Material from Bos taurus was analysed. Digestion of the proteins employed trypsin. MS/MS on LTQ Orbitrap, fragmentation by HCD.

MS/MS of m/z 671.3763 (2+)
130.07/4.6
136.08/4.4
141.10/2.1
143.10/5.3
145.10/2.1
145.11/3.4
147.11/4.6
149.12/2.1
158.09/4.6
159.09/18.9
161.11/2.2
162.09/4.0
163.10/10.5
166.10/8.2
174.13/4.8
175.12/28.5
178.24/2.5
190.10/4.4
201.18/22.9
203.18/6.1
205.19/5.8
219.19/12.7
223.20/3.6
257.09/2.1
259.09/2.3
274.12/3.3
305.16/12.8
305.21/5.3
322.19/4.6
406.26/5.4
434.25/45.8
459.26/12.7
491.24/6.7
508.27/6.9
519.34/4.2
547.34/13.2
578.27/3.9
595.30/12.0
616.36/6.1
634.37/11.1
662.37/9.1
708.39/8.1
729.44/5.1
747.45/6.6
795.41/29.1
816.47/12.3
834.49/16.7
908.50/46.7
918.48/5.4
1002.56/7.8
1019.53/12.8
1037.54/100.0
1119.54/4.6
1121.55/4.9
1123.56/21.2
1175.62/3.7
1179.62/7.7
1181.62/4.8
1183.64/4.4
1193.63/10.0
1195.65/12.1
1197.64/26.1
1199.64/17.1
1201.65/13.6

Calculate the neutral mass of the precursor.
Subtract 1.00728 from the m/z and multiply the result by 2: 1340.738 Da.

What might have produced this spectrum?
[+304.2054]-Q[+0.9840]ISLSWFR [0.99]

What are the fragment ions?
158.09 [y1-17]; 159.09 [imm(W)]; 175.12 [y1]; 274.12 [internal-SW]; 305.16 [y2-17]; 322.19 [y2]; 406.26 [a1]; 434.25 [b1]; 491.24 [y3-17]; 508.27 [y3]; 519.34 [a2]; 547.34 [b2]; 578.27 [y4-17]; 595.30 [y4]; 616.36 [b3-18]; 634.37 [b3]; 662.37 [p-18^2]; 708.39 [y5]; 729.44 [b4-18]; 747.45 [b4]; 795.41 [y6]; 816.47 [b5-18]; 834.49 [b5]; 908.50 [y7]; 1002.56 [b6-18]

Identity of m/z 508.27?
The peak at m/z 508.27 belongs to y3, i.e. the last 3 residues (WFR), charge 1+.

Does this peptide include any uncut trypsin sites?
There are none.

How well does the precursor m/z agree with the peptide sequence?
Taking 671.3770 as the calculated m/z, the error equals -1.1 ppm.

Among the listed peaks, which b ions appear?
b1, b2, b3, b4 and b5.